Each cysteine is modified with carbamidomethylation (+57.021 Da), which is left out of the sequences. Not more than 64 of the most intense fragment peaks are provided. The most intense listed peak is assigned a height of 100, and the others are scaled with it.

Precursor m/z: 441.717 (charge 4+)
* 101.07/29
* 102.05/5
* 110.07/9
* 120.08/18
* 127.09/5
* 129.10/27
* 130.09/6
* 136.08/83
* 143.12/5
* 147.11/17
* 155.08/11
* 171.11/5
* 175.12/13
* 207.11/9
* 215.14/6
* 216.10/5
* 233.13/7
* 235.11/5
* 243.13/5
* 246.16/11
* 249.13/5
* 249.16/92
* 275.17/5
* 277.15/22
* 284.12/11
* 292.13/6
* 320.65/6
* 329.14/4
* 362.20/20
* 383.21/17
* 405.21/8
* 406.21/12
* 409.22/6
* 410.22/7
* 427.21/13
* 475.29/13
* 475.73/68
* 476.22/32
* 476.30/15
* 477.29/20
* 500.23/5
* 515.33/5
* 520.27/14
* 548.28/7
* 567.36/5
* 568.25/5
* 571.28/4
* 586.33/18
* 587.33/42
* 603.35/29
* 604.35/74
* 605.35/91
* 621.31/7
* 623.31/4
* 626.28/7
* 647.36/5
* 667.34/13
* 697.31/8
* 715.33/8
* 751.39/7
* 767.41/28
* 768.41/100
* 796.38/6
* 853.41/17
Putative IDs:
1) IEEGAASGVPGEFHHAR: 98%
Modified residues: none
Formula: C76H114N24O25
Matched intensity: 23%
Cleavages seen: 12 of 16
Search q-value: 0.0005
What each peak is: y1 = 175.12, y2 = 246.16, y3 = 383.21, y4 = 520.27, y5 = 667.34, y6 = 796.38, y7 = 853.41, y7++ = 427.21, y8++ = 475.73, b2 = 243.13, b5 = 500.23, b6 = 571.28, b8 = 715.33, b8-H2O = 697.31, a2 = 215.14, internal ASG = 216.10, internal PGE = 284.12, internal EGAA = 329.14, internal PGEFH = 568.25, imm(E) = 102.05, imm(H) = 110.07, imm(F) = 120.08
Likely also present: LYQLSQK, 2+, precursor 440.25. Ions: y1 = 147.11, y2 = 275.17, b2 = 277.15, y3 = 362.20, b3 = 405.21, y4 = 475.29, y5 = 603.35

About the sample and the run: Proteins were proteolysed with trypsin. Mass spectrometer: Orbitrap Exploris 480. Fragmentation method: HCD.